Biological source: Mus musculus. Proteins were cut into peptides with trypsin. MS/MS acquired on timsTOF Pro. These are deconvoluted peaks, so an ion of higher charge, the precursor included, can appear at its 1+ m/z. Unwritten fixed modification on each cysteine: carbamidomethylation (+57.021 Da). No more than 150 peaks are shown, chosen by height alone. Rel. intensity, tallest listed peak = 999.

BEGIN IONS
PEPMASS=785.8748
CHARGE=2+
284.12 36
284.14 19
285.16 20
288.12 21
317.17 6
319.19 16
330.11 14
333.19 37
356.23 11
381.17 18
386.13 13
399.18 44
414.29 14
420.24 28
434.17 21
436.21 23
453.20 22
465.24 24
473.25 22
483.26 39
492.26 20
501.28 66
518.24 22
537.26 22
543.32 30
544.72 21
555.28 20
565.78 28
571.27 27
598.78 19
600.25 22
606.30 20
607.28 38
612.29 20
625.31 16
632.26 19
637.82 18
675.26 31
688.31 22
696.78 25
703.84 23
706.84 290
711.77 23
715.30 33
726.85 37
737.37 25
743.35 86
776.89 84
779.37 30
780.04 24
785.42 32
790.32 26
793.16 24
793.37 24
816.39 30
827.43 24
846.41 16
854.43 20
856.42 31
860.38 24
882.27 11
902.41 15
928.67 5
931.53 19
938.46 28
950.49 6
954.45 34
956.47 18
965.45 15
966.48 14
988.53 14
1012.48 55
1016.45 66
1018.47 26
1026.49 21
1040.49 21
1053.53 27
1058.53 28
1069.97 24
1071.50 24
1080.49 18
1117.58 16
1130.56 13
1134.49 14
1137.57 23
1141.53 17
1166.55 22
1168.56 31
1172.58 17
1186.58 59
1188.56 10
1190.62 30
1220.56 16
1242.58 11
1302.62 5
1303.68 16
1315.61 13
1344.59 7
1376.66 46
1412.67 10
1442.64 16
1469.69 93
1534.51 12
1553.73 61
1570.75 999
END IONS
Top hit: TGPEGLCIHDGTWK
Reliability: 0.99
Calculated mass: 1569.7246 Da
Error: +6.7 ppm
Bond coverage: 10 of 13
Source protein: Saccharopine dehydrogenase-like oxidoreductase (Sccpdh, Q8R127)
Observed mass: 1569.735 Da
Termini: one end was not made by the enzyme
Order not fixed by the main ion series: G5-L6, G11-T12, W13-K14
Assignments: 1570.75 (precursor); 706.84 (y12^2); 1469.69 (y13); 743.35 (y6); 1016.45 (y8); 1186.58 (y10); 333.19 (y2); 726.85 (y13-NH3^2); 715.30 (b7); 856.42 (y7); 1168.56 (y10-H2O); 473.25 (y4-H2O); 537.26 (b6-H2O); 555.28 (b6); 606.30 (y5); 1080.49 (b10); 1220.56 (b12-H2O); 965.45 (b9); 1315.61 (y11); 1412.67 (y12)